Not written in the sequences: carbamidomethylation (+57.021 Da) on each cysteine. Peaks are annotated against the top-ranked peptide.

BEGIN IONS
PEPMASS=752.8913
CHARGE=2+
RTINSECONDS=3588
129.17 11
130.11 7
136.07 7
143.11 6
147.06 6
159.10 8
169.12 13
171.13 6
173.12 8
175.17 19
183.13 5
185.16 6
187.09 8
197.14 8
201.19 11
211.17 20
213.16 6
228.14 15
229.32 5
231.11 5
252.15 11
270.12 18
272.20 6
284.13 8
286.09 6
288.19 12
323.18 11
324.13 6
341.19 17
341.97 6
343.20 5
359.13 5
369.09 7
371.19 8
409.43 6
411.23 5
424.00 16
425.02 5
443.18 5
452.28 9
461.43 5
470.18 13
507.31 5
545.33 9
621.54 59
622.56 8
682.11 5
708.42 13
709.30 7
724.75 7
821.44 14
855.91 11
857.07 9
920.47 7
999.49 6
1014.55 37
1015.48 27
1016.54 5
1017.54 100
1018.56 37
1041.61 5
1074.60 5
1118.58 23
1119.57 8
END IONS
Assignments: 159.10: a2; 169.12: b2-H2O; 175.17: y1; 187.09: b2; 228.14: y2-H2O; 270.12: b3-H2O; 288.19: b3; 411.23: y7++; 470.18: b5-H2O; 507.31: y4; 621.54: y5; 622.56: y5 isotope; 708.42: y6; 709.30: y6 isotope; 821.44: y7; 920.47: y8; 999.49: y9-H2O; 1017.54: y9; 1018.56: y9 isotope; 1118.58: y10; 1119.57: y10 isotope
Sequences that fit:
1. EGTVTPVLSNFNAR, almost certain
Molecular formula: C65H105N19O22
Precursor error: -0.1 ppm
Source protein: FHA domain containing protein (MSMEI_5467, I7G8C2)
Location: 82-95
Organism: Mycolicibacterium smegmatis
Observed mass: 1503.768 Da
Residues whose order the peaks leave open: E1-G2, F11-A13

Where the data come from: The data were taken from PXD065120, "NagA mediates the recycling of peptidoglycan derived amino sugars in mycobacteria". The specimen is from Mycolicibacterium smegmatis. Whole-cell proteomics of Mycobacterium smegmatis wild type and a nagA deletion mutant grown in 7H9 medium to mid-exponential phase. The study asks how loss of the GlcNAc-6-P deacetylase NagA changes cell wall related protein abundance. Sample details: material: whole cells; medium: Middlebrook 7H9; time: mid-exponential phase (OD600 0.8); genotype: nagA deletion mutant. The protein sample was treated with trypsin for digestion. MS/MS acquired on Orbitrap Fusion. Fragment masses are of low resolution, good to about 0.5 m/z.